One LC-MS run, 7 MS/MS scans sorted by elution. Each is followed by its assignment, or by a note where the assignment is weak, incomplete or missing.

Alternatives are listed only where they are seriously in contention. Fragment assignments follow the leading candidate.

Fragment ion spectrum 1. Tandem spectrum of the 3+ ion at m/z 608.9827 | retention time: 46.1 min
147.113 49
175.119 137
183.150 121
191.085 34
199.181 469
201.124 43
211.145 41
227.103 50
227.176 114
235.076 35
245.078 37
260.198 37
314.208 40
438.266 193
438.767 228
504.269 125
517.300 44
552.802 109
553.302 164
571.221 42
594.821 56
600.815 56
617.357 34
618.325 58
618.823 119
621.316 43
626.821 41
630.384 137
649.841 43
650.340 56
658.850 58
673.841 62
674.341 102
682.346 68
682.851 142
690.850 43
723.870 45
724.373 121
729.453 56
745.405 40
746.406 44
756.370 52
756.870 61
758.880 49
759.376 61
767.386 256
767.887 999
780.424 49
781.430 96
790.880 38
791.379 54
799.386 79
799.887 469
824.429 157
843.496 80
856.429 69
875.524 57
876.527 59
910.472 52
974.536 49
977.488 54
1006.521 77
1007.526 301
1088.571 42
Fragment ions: y1 +R (175.119), y7 (875.524), y7++ (438.266), y10++ +GGD (552.802), y11++ +M (618.325), y12++ +Q (682.346), y14++ +SM[+15.9949] (799.386), b2 +II (227.176), b3 +S (314.208), y12-NH3++ (673.841), y14-CH4SO++ (767.386), a2 (199.181), y7++ isotope (438.767), y10++ isotope (553.302), y11++ isotope (618.823), y12-NH3++ isotope (674.341), y12++ isotope (682.851), y14-CH4SO++ isotope (767.887), y14++ isotope (799.887), y7 isotope (876.527)
Proposed sequence: IISM[+15.9949]QMGGDLGQVFRR as its M+1 isotope
Confidence: 0.80
Lower-ranked matches: IISM[+15.9949]Q[+0.9840]MGGDLGQVFRR, probability 0.10
Deamidation and a 13C precursor both add about 1 Da.
Observed mass: 1823.926 Da (M+1 peak)

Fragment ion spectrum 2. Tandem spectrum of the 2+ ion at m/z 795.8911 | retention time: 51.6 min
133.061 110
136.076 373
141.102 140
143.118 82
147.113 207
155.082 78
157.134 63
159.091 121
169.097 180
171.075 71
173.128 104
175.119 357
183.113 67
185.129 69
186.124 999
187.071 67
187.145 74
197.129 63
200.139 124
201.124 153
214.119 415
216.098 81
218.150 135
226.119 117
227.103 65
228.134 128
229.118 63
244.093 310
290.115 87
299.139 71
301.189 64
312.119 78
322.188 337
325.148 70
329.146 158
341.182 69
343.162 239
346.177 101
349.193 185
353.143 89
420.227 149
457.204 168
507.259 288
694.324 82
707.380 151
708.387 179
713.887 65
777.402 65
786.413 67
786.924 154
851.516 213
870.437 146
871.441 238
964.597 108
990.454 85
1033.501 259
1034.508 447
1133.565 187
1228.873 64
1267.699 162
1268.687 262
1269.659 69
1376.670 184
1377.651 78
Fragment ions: y1 +K (147.113), y2 +A (218.150), y3 +M (349.193), y4 +A (420.227), y5 +S (507.259), y7 +SI (707.380), y8 +Y (870.437), y9 +Y (1033.501), b2 +NV (214.119), b3 +D (329.146), b4 +Q (457.204), y2-H2O (200.139), y2-NH3 (201.124), b3-NH3 (312.119), a2 (186.124), int. SAM (290.115), int. VDQ (343.162), imm. Y (136.076), y7 isotope (708.387), y8 isotope (871.441), y9 isotope (1034.508)
Proposed sequence: NVDQVYYSISAMAK as its M+2 isotope
Confidence: 0.99
Monoisotopic mass: 1587.7603 Da | Matched intensity: 51% | Backbone bonds with an ion: 11 of 13 | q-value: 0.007 | Observed mass: 1589.768 Da (M+2 peak)

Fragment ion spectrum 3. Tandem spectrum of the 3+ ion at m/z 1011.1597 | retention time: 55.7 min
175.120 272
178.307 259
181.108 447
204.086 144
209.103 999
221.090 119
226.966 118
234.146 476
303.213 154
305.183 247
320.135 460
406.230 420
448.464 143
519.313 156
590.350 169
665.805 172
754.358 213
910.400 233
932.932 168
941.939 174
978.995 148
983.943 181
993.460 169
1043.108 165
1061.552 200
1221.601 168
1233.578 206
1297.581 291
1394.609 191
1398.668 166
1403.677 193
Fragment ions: y2 +SK (234.146), y3 +A (305.183), y4 +T (406.230), y5 +L (519.313), y6 +A (590.350), b2 +HA (209.103), b8 (910.400), b12 (1394.609), b13++ +I (754.358), b16++ +NNF (941.939), b3-H2O (320.135), b16-H2O++ (932.932), b17-NH3++ (983.943), a2 (181.108)
Proposed sequence: HAETELNDAREQINNFTNQNTALTASK as its M+1 isotope
Confidence: 0.85
Lower-ranked matches: another sequence or form, probability 0.15
Monoisotopic mass: 3029.4439 Da | Matched intensity: 60% | Backbone bonds with an ion: 10 of 26 | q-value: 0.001 | Observed mass: 3030.457 Da (M+1 peak)

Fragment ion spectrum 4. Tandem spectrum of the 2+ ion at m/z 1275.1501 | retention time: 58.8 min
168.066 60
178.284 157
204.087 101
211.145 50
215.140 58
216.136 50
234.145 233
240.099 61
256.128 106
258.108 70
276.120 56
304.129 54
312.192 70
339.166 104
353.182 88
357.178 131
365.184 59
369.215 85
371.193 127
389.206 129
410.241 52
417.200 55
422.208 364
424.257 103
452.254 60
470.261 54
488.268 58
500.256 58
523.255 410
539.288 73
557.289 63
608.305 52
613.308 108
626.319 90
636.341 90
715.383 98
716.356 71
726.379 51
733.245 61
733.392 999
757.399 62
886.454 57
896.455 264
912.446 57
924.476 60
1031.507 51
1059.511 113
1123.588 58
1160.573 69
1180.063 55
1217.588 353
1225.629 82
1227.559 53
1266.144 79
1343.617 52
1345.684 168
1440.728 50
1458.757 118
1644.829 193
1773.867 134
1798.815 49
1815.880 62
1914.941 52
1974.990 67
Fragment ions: y2 +SK (234.145), y3 +M (365.184), y4 +G (422.208), y5 +T (523.255), y6 +L (636.341), y7 +P (733.392), y8 +Y (896.455), y9 +Y (1059.511), y10 +T (1160.573), y11 +G (1217.588), y12 +K (1345.684), y13 +L (1458.757), y15 +GE (1644.829), y16 +E (1773.867), b5 (488.268), b17 (1815.880), y2-H2O (216.136), y7-H2O (715.383), y7-NH3 (716.356), b3-H2O (256.128), b4-H2O (357.178), b5-H2O (470.261), b6-H2O (557.289), b8-H2O (757.399), b9-H2O (886.454), precursor-NH3++ (1266.144), int. PL (211.145), int. TL (215.140), int. SST-H2O (258.108), int. SST (276.120), int. PLT (312.192), int. PLTG (369.215), int. SSTL (389.206), int. SSLE (417.200), int. PLTGM (500.256)
Proposed sequence: VSSTLSSLEGELKGTYYPLTGMSK as its M+1 isotope
Confidence: 0.99
Monoisotopic mass: 2547.2778 Da | Matched intensity: 71% | Backbone bonds with an ion: 15 of 23 | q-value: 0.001 | Observed mass: 2548.286 Da (M+1 peak)

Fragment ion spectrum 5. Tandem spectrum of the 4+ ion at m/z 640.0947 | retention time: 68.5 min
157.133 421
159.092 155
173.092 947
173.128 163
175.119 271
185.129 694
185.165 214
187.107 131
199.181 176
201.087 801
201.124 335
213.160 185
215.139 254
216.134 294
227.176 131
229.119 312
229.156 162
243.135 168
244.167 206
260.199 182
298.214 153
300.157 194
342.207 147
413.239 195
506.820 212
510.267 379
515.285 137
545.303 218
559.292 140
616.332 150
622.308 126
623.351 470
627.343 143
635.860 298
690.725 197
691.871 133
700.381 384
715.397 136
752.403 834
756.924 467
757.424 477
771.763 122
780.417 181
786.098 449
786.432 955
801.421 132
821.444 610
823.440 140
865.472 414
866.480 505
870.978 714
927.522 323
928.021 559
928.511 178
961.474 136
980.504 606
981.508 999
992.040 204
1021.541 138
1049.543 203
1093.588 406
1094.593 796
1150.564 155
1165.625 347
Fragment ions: y2 +LK (260.199), y5 +GNN (545.303), y9++ (506.820), y11++ +EE (635.860), y12++ +E (700.381), y13++ +L (756.924), y14++ +E (821.444), y15++ +V (870.978), y16++ +I (927.522), y21+++ (786.098), b2 +AE (201.087), y6-NH3 (627.343), y12-NH3++ (691.871), a2 (173.092), y13++ isotope (757.424), y21+++ isotope (786.432), y16++ isotope (928.021)
Proposed sequence: AETGESKIVELEEELRVVGNNLK as its M+1 isotope
Confidence: 0.99
Monoisotopic mass: 2555.3443 Da | Matched intensity: 37% | Backbone bonds with an ion: 10 of 22 | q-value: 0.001 | Observed mass: 2556.350 Da (M+1 peak)

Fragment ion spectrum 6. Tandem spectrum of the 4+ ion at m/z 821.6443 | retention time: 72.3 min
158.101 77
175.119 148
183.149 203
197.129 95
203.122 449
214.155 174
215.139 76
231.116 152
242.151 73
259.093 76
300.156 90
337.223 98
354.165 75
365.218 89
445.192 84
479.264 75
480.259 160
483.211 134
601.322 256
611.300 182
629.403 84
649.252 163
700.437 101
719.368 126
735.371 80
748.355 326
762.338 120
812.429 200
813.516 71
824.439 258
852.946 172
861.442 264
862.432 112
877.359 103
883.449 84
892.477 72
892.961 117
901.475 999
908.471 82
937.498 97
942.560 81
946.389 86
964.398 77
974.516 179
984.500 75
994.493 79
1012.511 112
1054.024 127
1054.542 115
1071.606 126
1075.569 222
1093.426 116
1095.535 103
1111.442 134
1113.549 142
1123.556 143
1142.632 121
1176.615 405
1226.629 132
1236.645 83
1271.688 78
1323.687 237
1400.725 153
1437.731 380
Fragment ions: y1 +R (175.119), y4 +FAS (480.259), y5 +M (611.300), y6 +H (748.355), y7 +L (861.442), y8 +L (974.516), y9 +T (1075.569), y10 +T (1176.615), y11 +F (1323.687), y12 +N (1437.731), y12++ (719.368), y14++ +PI (824.439), y15++ +G (852.946), y16++ +P (901.475), y16+++ (601.322), y18++ +DA (994.493), b2 +MV (231.116), b6 (649.252), b7 +L (762.338), b8 +D (877.359), b9 +S (964.398), b10 +M[+15.9949] (1111.442), y16-H2O++ (892.477), y16-NH3++ (892.961), b9-H2O (946.389), b10-H2O (1093.426), a2 (203.122), int. TL-H2O (197.129), int. TL (215.139), int. LAD (300.156), int. PGPI (365.218), int. DSEL (445.192), int. PGPIN (479.264)
Proposed sequence: MVSDSELDSM[+15.9949]LADAPGPINFTTLLHMFASR as its M+1 isotope
Confidence: 0.98
Monoisotopic mass: 3281.5407 Da | Matched intensity: 66% | Backbone bonds with an ion: 20 of 29 | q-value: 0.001 | Observed mass: 3282.548 Da (M+1 peak)

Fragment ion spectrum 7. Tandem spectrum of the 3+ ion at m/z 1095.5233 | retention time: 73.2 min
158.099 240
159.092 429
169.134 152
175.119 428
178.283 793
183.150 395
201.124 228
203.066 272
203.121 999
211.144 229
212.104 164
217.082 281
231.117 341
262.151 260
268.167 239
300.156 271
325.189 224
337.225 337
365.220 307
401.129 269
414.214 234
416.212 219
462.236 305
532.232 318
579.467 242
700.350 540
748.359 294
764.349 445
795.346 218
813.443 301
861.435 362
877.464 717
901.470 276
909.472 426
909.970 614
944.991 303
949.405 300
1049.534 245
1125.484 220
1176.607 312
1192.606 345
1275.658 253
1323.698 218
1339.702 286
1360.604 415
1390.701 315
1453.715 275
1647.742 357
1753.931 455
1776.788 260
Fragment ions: y1 +R (175.119), y2 +S (262.151), y6 (748.359), y7 +L (861.435), y10 +TTL (1176.607), y11 +F (1323.698), y16++ (909.472), y17++ +A (944.991), b2 +MV (231.117), a2 (203.121), int. GPI (268.167), int. LAD (300.156), int. PIN (325.189), y16++ isotope (909.970)
Proposed sequence: MVSDSELDSMLADAP[+15.9949]GPINFTTLLHMFASR as its M+2 isotope
Confidence: 0.75
Lower-ranked matches: MVSDSELDSMLADAPGPINFTTLLHM[+15.9949]FASR as its M+2 isotope, probability 0.05; MVSDSELDSMLADAPGP[+15.9949]INFTTLLHMFASR as its M+2 isotope, probability 0.05
The site of the modification is ambiguous.
Observed mass: 3283.548 Da (M+2 peak)

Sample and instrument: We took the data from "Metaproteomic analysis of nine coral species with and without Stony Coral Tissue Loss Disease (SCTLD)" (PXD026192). Conditions of this sample: organism: Pseudodiploria strigosa; material: coral nubbin (tissue with skeleton). The protein sample was treated with trypsin for digestion. Note that the instrument was Orbitrap Fusion Lumos.